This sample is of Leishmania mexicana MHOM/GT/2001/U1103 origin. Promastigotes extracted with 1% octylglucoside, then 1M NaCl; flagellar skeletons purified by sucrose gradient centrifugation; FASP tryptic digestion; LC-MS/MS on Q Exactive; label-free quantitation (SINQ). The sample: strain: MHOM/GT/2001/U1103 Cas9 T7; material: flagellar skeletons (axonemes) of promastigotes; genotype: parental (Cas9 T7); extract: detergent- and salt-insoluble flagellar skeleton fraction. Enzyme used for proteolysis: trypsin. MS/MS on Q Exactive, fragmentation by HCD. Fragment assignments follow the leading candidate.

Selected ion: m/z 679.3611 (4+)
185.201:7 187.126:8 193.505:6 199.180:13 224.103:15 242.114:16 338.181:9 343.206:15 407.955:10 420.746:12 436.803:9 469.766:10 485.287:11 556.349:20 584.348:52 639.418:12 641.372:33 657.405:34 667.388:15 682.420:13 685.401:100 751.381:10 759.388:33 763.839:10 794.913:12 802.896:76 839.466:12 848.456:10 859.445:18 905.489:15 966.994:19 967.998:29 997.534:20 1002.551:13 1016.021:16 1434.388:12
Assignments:
343.206	y3 +PAR
759.388	y13^2
802.896	y14^2 +S
859.445	y15^2 +L
966.994	y18^2 +GSA
485.287	b5
584.348	b6 +V
685.401	b7 +T
839.466	b9 +PG
997.534	b11 +SA
667.388	b7-18
657.405	a7
224.103	int PGS-18
242.114	int PGS
338.181	int SHI
Candidates, best first:
  RLGGTVTPGSALSGTC[+57.0215]YVSHITRPAR (confidence 90%)
Monoisotopic mass: 2713.4082 Da
Backbone bonds with an ion: 9 of 25
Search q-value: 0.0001
Neutral mass: 2713.415 Da
Stretches of unproven order: R1-T5, S10-A11, G14-R23, P24-R26